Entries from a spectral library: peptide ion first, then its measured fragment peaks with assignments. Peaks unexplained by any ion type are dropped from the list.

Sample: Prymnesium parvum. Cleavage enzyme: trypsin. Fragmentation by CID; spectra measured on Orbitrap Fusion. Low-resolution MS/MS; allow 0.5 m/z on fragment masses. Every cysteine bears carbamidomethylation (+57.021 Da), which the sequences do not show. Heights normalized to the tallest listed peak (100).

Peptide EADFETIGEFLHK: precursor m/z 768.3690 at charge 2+
544.3, 26 (y4) / 610.8, 17 (y10^2) / 668.4, 18 (y11^2) / 673.3, 12 (y5) / 675.3, 20 (b6-H2O) / 693.2, 9 (b6) / 730.4, 79 (y6) / 759.3, 100 (precursor-H2O^2) /
788.4, 18 (b7-H2O) / 806.4, 11 (b7) / 843.4, 30 (y7) / 944.5, 32 (y8) / 1073.5, 21 (y9) / 1389.6, 14 (b12)
Estimated probability: 0.99

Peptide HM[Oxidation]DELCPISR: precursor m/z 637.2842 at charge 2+
285.1, 38 (b2) / 400.2, 18 (b3) / 472.3, 77 (y4) / 473.2, 18 (y4+i) / 529.1, 16 (b4) / 568.9, 19 (y9^2) / 628.3, 77 (precursor-H2O^2) / 632.4, 32 (y5) /
745.5, 26 (y6) / 802.4, 15 (b6) / 874.5, 38 (y7) / 989.5, 100 (y8) / 1012.4, 16 (b8) / 1136.4, 28 (y9) / 1137.6, 23 (y9+i)
Estimated probability: 0.99

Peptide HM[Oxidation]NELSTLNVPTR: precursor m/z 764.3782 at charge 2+
285.0, 26 (b2) / 373.2, 80 (y3) / 586.4, 39 (y5) / 641.3, 53 (b5) / 700.4, 24 (a6) / 755.4, 68 (precursor-H2O^2) / 800.5, 19 (y7) / 887.5, 55 (y8) /
1000.6, 30 (y9) / 1155.6, 45 (b10) / 1243.7, 100 (y11) / 1244.6, 70 (y11+i)
Estimated probability: 0.99